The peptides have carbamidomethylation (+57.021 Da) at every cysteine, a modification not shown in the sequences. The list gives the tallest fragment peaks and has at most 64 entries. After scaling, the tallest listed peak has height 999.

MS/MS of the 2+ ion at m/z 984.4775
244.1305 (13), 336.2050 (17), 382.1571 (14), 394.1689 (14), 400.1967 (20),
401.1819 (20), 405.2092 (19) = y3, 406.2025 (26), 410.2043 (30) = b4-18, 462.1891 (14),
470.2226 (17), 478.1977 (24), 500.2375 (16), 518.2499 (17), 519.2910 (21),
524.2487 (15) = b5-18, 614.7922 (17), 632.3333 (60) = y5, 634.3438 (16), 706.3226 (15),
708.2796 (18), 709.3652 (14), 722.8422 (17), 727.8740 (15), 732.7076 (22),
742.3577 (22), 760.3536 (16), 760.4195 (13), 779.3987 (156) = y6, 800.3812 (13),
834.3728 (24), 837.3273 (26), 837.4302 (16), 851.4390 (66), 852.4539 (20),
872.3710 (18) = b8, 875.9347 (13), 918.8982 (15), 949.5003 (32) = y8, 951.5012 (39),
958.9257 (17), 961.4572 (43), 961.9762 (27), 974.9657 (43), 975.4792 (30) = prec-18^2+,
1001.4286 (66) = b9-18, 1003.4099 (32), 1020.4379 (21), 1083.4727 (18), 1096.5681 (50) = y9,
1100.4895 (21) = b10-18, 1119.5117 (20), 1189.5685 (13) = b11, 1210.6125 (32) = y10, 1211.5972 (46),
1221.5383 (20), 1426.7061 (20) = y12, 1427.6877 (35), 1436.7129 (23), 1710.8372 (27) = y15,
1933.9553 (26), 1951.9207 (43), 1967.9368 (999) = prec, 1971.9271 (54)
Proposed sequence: EQGLNSENFVAFNLTER
Est. probability: 0.99
Calculated monoisotopic mass: 1966.9385 Da
Precursor error: +1.0 ppm
Matched intensity: 59%
Bond coverage: 8 of 16
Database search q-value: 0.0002
From protein: Phosphoenolpyruvate carboxykinase (ATP) (pckA, Q8X733)
Protein positions: 182-198
Measured neutral mass: 1966.940 Da
Order taken from the database: E1-Q2, G3-N5, S6-E7, V10-A11, N13-L14, T15-R17

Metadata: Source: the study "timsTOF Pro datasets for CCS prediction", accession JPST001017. Sampled organism(s): Escherichia coli. Protein cleavage by trypsin. Instrument: timsTOF Pro.